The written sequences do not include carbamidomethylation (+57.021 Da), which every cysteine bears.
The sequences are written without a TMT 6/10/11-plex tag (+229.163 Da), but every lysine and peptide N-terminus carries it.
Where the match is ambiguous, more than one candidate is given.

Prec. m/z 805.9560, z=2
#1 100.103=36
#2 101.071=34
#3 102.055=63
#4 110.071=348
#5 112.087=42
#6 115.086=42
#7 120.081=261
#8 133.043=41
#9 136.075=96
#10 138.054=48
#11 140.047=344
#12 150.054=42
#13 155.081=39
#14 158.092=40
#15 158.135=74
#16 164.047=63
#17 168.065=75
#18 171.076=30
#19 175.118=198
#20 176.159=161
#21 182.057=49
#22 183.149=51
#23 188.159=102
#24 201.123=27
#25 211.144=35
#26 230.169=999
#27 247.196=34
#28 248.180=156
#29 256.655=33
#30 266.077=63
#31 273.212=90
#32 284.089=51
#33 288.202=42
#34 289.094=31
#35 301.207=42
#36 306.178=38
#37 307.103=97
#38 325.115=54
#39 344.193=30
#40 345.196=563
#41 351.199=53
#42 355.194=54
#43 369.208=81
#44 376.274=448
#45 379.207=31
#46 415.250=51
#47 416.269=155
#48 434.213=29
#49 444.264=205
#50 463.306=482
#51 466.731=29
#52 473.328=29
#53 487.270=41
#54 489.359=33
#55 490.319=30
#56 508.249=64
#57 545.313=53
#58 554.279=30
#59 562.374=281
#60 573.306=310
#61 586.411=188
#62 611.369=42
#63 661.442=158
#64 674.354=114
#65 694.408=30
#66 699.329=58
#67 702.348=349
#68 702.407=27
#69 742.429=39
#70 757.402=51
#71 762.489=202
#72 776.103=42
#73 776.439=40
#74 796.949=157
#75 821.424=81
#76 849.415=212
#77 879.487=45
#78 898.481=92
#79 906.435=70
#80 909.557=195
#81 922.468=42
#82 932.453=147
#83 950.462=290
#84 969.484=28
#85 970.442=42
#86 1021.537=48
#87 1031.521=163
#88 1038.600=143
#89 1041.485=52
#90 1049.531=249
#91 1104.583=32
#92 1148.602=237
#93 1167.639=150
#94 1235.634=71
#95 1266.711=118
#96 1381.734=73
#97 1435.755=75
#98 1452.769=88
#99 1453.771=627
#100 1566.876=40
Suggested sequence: DVEEFTVVSK
Reliability: 99%
Not ruled out: none in contention
Chemical formula: C67[13C]8H121N13[15N]2O23; Monoisotopic mass: 1609.8969 Da; Precursor mass error: +0.3 ppm; Intensity explained: 58%; Protein match: Homogentisate 1,2-dioxygenase (NEMVEDRAFT_v1g239778, A7RPG9); Residues: 235-244; Species: Nematostella vectensis; Stretches of unproven order: none
Assigned peaks: 102.055 -> imm E; 120.081 -> imm F; 201.123 -> int TV; 230.169 -> tag ion; 345.196 -> b1; 376.274 -> y1; 416.269 -> a2; 444.264 -> b2; 463.306 -> y2; 545.313 -> a3; 562.374 -> y3; 573.306 -> b3; 661.442 -> y4; 674.354 -> a4; 702.348 -> b4; 762.489 -> y5; 796.949 -> parent-H2O 2+; 821.424 -> a5; 849.415 -> b5; 909.557 -> y6; 922.468 -> a6; 932.453 -> b6-H2O; 950.462 -> b6; 1021.537 -> a7; 1031.521 -> b7-H2O; 1038.600 -> y7; 1049.531 -> b7; 1148.602 -> b8; 1167.639 -> y8; 1235.634 -> b9; 1266.711 -> y9

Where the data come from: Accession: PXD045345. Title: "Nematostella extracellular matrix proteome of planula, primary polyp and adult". The sample derives from Nematostella vectensis. Proteolytic enzyme: trypsin. The experiment used Q Exactive as its mass spectrometer.